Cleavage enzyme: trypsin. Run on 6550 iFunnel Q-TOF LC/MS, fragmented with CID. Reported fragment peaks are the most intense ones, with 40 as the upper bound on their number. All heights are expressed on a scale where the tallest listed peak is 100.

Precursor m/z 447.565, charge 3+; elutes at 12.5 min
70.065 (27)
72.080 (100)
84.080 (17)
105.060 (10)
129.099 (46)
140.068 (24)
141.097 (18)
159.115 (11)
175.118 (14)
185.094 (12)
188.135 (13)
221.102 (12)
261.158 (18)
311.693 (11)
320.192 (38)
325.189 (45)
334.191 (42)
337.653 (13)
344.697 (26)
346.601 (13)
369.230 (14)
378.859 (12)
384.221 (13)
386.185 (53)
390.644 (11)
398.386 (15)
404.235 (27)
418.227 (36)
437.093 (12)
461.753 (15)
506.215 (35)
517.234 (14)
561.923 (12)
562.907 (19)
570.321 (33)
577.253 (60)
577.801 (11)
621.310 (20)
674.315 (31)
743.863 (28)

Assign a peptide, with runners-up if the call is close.
#1 VSKPSAPPASEDR, 0.99

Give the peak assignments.
m/z 70.065: immonium P
m/z 72.080: immonium V
m/z 84.080: immonium K-NH3
m/z 159.115: a2
m/z 175.118: y1
m/z 325.189: b7-H2O++
m/z 334.191: b7++
m/z 337.653: y6++
m/z 384.221: KPSA internal
m/z 386.185: y7++
m/z 461.753: b10++
m/z 506.215: y4
m/z 570.321: b6
m/z 577.253: y5
m/z 577.801: y11++
m/z 621.310: y12++
m/z 674.315: y6

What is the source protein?
Acetyltransferase component of pyruvate dehydrogenase complex (L484_003223, W9QG40, Morus notabilis), residues 211 to 223.